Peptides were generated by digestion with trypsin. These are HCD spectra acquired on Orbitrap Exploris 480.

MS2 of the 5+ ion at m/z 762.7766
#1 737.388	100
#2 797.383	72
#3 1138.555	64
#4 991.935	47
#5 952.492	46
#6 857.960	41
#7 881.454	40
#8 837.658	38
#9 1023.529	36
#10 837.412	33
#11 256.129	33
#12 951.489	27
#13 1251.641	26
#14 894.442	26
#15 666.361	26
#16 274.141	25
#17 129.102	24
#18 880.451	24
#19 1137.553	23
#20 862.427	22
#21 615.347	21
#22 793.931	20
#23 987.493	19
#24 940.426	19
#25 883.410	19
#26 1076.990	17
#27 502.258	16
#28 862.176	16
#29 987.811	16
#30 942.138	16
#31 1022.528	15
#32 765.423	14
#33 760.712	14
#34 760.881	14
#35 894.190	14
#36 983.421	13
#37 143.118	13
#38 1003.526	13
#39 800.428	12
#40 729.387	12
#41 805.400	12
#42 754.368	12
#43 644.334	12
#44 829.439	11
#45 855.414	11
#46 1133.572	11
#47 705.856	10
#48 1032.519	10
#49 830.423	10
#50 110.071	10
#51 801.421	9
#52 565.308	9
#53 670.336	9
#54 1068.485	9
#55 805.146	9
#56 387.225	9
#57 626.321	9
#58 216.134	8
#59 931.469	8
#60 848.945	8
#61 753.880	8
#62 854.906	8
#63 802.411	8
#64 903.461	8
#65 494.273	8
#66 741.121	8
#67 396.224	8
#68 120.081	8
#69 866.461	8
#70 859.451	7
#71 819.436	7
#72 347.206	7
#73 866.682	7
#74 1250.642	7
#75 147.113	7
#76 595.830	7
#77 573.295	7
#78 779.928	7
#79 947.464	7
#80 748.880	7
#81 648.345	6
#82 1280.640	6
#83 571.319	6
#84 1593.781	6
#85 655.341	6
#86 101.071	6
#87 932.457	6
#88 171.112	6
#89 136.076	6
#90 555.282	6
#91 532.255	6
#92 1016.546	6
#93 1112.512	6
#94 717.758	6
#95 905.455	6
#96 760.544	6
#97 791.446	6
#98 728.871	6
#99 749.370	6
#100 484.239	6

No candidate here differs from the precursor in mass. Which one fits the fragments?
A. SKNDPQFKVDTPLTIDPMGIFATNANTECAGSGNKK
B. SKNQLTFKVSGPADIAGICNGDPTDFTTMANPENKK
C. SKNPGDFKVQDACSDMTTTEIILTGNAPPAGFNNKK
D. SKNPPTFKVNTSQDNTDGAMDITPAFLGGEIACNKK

Candidate B, SKNQLTFKVSGPADIAGICNGDPTDFTTMANPENKK. Ion matches (b and y): 2 for A, 25 for B, 2 for C and 4 for D.

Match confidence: near certain, 99%
Peak assignments: imm(Q) (101.071), imm(F) (120.081), y1-H2O (129.102), y1 (147.113), b2 (216.134), b5 (571.319), b11++ (595.830), y5 (615.347), b19+++ (644.334), b6-NH3 (655.341), b14-NH3++ (728.871), y6 (729.387), b14++ (737.388), a7 (791.446), b15++ (793.931), y14++ (797.383), y7 (800.428), b7-H2O (801.421), b7-NH3 (802.411), b7 (819.436), b16++ (829.439), b17-H2O++ (848.945), y15++ (854.906), y15++ isotope (855.414), b17++ (857.960), y16++ (883.410), y8 (931.469), y17++ (940.426), y18-NH3++ (983.421), y18++ (991.935), y9 (1032.519), y20-NH3++ (1068.485), y20++ (1076.990), y21++ (1112.512), y10 (1133.572), y11 (1280.640), y14 (1593.781)
Further peaks fit a co-eluting peptide: SSVLDAADVTAFTAR/2 at m/z 762.39, with b3 (274.141), y3 (347.206), b4 (387.225), y4 (494.273), y5 (565.308), y6 (666.361), y7 (765.423), y8 (880.451), y9 (951.489), y10 (1022.528), y11 (1137.553), y12 (1250.642)